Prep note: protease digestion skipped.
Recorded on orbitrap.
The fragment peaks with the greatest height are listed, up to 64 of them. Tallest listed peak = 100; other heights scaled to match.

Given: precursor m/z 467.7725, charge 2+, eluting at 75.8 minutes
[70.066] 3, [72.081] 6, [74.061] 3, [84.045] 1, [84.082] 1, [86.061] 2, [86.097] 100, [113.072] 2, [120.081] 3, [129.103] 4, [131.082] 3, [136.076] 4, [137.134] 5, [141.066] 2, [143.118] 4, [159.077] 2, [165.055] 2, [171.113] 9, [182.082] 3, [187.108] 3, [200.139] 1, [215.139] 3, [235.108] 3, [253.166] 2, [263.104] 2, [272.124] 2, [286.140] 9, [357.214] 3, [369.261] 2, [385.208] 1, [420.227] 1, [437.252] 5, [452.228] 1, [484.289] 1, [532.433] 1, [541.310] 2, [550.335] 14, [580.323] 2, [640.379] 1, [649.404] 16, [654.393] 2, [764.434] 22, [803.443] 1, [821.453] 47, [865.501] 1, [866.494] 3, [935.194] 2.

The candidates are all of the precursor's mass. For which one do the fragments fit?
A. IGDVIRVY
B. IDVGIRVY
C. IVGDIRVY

Choice A, IGDVIRVY. b and y ions with a match: 10 for A, 6 for B and 6 for C.

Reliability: 99%
Explained peaks:
| m/z | ion |
|---|---|
| 182.082 | y1 |
| 437.252 | y3 |
| 550.335 | y4 |
| 649.404 | y5 |
| 764.434 | y6 |
| 821.453 | y7 |
| 171.113 | b2 |
| 286.140 | b3 |
| 385.208 | b4 |
| 654.393 | b6 |
| 420.227 | y3-NH3 |
| 803.443 | y7-H2O |
| 143.118 | a2 |
| 357.214 | a4 |
| 272.124 | GDV internal |
| 369.261 | VIR internal |
| 484.289 | DVIR internal |
| 72.081 | imm V |
| 86.097 | imm L/I |
| 136.076 | imm Y |